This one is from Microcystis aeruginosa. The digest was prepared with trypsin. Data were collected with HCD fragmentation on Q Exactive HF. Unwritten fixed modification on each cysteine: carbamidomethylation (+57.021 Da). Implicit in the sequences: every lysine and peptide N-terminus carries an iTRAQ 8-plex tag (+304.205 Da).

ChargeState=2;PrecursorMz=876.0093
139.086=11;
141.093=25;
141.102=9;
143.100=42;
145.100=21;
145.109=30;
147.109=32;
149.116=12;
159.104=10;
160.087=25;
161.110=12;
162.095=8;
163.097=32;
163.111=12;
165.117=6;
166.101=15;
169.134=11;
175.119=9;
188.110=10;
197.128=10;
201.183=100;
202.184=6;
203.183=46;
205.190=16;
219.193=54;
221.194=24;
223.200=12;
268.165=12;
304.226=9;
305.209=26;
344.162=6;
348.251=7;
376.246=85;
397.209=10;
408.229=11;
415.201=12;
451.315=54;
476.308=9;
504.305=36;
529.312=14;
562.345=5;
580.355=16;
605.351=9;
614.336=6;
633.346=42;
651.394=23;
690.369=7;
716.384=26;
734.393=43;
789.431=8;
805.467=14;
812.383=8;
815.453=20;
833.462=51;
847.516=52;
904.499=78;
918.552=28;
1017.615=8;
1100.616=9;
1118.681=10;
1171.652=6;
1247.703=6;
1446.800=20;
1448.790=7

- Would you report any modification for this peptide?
  No, nothing to report.

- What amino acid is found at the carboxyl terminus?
  It is lysine (K).

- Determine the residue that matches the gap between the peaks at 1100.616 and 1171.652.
  Delta = 71.036; match: alanine (A) (residue mass 71.037).

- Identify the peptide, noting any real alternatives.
  #1 AVESAAAPVAEK, very strong, 99%

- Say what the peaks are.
  451.32 y(1) +K; 580.36 y(2) +E; 651.39 y(3) +A; 847.52 y(5) +PV; 918.55 y(6) +A; 376.25 b(1) +A; 833.46 b(6); 904.50 b(7) +A; 1100.62 b(9) +PV; 1171.65 b(10) +A; 562.35 y(2)-H2O; 815.45 b(6)-H2O; 348.25 a(1); 805.47 a(6); 268.17 APV internal; 397.21 PVAE internal; 305.21 intact tag

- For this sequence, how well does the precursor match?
  Calculated m/z 876.0116 implies an error of -2.6 ppm.

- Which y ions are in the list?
  y1, y2, y3, y5 and y6.

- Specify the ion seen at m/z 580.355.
  The ion y(2) gives the peak at m/z 580.355; it corresponds to the last 2 residues (EK), charge 1+.

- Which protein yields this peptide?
  Uncharacterized protein (MAE_15680, B0JV56), residues 43 to 54.